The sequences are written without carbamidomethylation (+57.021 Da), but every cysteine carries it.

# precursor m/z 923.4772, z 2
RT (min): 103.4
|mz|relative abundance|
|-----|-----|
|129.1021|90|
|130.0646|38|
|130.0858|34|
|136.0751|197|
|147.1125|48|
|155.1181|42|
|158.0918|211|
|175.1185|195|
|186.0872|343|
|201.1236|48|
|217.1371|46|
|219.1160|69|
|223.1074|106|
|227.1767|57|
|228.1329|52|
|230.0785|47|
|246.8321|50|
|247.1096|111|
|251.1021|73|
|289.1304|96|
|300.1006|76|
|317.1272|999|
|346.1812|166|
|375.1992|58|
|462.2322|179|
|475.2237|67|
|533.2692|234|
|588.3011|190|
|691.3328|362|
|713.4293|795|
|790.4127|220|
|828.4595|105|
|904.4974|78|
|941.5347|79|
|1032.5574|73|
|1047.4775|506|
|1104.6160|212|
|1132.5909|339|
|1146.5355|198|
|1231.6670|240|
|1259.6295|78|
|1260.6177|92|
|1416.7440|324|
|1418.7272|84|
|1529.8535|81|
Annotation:
ion	m/z
y1-H2O	129.1021
y1-NH3	130.0858
y1	147.1125
a2	158.0918
b2	186.0872
int(VT)	201.1236
int(IGG)	228.1329
a3	289.1304
b3-NH3	300.1006
b3	317.1272
y3	375.1992
y4	462.2322
y5	533.2692
y7	691.3328
y8	790.4127
y12	1132.5909
y13	1231.6670
y16	1416.7440
y17	1529.8535
Proposed sequence: NAMIGGAVTGALVSAASNNK - firm, 99%
Mods: none | Formula: C76H132N24O27S | Calculated monoisotopic mass: 1844.9414 Da | Matched intensity: 52% | Backbone bonds with an ion: 11 of 19 | Precursor neutral mass: 1844.940 Da | Order not fixed by the main ion series: N1-A2, G5-A7, T9-L12, S14-A15

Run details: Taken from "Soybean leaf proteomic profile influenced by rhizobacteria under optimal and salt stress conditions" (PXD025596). Source species: Glycine max. The sample: material: leaf; setting: growth chamber, vermiculite; time: 28 days after planting. Digestion protease: trypsin. Instrument: Q Exactive HF.